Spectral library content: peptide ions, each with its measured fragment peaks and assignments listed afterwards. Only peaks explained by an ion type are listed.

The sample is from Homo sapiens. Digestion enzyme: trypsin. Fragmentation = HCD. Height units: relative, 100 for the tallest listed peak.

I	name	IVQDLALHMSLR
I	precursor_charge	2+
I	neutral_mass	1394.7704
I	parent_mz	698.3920
101.071 [25] Imm-Q
110.071 [36] Imm-H
175.118 [24] y1
185.126 [7] int. LA
185.164 [78] a2
201.122 [12] int. SL
213.158 [24] b2
228.133 [13] int. VQ
229.117 [10] int. DL
244.091 [25] int. QD
288.201 [3] y2
300.153 [4] int. DLA
322.185 [3] int. ALH
341.216 [12] b3
343.159 [17] int. VQD
357.174 [14] int. QDL
375.232 [17] y3
378.710 [3] y6 2+
428.211 [9] int. QDLA
456.242 [25] b4
470.770 [12] y8 2+
506.272 [34] y4
569.326 [4] b5
583.307 [31] y10-H2O 2+
583.798 [32] y10-NH3 2+
592.313 [16] y10 2+
626.303 [4] y5-NH3
640.360 [7] b6
641.847 [21] y11 2+
643.330 [83] y5
756.413 [77] y6
810.421 [3] y7-NH3
827.450 [100] y7
940.533 [60] y8
1055.559 [100] y9
1165.609 [4] y10-H2O
1166.582 [17] y10-NH3
1183.616 [85] y10
1282.683 [8] y11
END
ID confidence: high